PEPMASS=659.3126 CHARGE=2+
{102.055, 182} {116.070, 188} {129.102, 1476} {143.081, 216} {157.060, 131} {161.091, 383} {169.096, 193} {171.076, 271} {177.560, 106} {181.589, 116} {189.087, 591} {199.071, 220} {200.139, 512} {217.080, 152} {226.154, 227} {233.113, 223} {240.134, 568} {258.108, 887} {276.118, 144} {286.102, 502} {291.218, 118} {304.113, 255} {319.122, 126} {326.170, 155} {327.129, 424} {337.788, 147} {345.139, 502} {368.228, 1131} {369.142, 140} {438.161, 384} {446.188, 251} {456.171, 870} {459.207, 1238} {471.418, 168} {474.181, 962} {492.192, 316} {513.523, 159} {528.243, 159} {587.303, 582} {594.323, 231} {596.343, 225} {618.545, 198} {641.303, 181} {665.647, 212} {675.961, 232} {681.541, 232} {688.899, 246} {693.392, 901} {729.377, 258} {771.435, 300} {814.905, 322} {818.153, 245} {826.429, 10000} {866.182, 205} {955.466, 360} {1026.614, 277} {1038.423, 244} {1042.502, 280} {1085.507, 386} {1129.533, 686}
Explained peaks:
233.113 y2
459.207 y4
587.303 y5
729.377 y7
826.429 y8
955.466 y9
1042.502 y10
1129.533 y11
189.087 b2
276.118 b3
492.192 b5
1085.507 b11
171.076 b2-H2O
258.108 b3-H2O
345.139 b4-H2O
474.181 b5-H2O
161.091 a2
143.081 int(AA)
169.096 int(PA)
199.071 int(SE-H2O)
200.139 int(AK)
217.080 int(SE)
226.154 int(KP)
240.134 int(PAA)
286.102 int(SSE-H2O)
304.113 int(SSE)
326.170 int(PEV)
368.228 int(PAAK)
594.323 int(PAAKPE)
102.055 imm(E)
Best hit: STSSEPAAKPEVD
Conf.: 0.99
PTMs: none
Theoretical neutral mass: 1316.6096 Da
Explained intensity: 72%
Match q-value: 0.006
Residues whose order the peaks leave open: S1-T2, P10-E11, V12-D13

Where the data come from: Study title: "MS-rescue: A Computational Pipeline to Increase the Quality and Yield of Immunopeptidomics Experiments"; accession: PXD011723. Sample source (organism): Homo sapiens. The spectra come from peptides that were not subjected to protease digestion. Source instrument: Orbitrap Fusion Lumos.